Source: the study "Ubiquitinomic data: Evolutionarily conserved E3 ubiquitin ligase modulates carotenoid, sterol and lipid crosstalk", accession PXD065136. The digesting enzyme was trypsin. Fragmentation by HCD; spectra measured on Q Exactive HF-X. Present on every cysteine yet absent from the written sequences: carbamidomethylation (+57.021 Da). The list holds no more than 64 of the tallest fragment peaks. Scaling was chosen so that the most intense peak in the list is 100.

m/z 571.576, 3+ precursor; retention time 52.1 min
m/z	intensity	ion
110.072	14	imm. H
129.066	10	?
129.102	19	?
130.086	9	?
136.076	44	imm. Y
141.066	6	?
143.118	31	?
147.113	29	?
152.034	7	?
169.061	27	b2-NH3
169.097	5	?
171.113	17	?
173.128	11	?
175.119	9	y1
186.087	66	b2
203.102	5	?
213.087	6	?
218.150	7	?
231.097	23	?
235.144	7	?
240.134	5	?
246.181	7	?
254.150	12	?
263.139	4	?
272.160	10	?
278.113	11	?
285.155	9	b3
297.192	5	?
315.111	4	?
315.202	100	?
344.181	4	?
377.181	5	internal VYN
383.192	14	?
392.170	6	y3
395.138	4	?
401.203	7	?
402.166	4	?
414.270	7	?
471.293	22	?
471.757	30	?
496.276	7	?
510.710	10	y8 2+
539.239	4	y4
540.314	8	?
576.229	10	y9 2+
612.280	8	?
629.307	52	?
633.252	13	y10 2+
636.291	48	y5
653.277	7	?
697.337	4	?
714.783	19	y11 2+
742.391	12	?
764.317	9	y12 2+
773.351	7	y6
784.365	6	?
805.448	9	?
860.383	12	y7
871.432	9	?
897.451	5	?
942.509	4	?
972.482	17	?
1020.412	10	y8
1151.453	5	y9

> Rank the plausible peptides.
GQVYNMCSHPFGCR 99%
Another precursor seems to contribute: SLHDSIMIVK, charge 2, m/z 571.82; its peaks: y1 at 147.11; y2 at 246.18; b7 at 784.37; y7 at 805.45; b8 at 897.45; y8 at 942.51